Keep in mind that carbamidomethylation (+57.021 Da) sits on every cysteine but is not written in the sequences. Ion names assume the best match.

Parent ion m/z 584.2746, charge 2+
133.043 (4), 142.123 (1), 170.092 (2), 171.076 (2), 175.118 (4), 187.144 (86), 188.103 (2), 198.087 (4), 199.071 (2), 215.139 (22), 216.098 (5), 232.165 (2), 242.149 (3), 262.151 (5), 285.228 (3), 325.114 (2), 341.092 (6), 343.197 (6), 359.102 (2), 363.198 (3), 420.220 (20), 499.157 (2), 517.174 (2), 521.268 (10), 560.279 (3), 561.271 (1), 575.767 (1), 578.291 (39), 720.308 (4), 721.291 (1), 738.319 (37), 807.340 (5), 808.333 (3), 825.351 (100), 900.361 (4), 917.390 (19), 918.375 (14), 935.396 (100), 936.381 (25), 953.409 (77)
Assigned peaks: 175.118 y1 +R, 262.151 y2 +S, 363.198 y3 +T, 420.220 y4 +G, 521.268 y5 +T, 578.291 y6 +G, 738.319 y7 +C, 825.351 y8 +S, 953.409 y9 +Q, 215.139 b2 +TL, 343.197 b3 +Q, 560.279 y6-H2O, 720.308 y7-H2O, 721.291 y7-NH3, 807.340 y8-H2O, 935.396 y9-H2O, 936.381 y9-NH3, 187.144 a2, 575.767 precursor-NH3++, 188.103 internal-QS-CO, 198.087 internal-QS-H2O, 216.098 internal-QS, 242.149 internal-LQ, 133.043 Imm-C(cam)
Putative peptide: TLQSCGTGTSR [99%]
Modified residues: only the fixed ones
Monoisotopic mass: 1166.5350 Da
Precursor error: -0.3 ppm
Share of listed intensity explained: 89%
Cleavages seen: 9 of 10
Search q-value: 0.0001
Protein match: Ubiquitin-like domain-containing protein (PF3D7_0819600, Q8IB31)
Protein positions: 98-108
Organism: Plasmodium falciparum
Neutral mass: 1166.535 Da
Order not shown by the fragments: T1-L2

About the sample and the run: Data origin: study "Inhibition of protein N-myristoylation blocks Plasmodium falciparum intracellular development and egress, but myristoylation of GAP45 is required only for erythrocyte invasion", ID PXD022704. The sample originates from Plasmodium falciparum 3D7. Conditions of this sample: strain: 3D7; material: schizont-stage parasites (saponin-lysed infected erythrocytes); treatment: vehicle (DMSO); time: 11 hours labelling, 34 to 45 hours post-invasion; medium: RPMI 1640 with Albumax II; extract: YnMyr-labelled proteins, neutravidin enriched. Protein digestion was performed with trypsin. MS used: Q Exactive.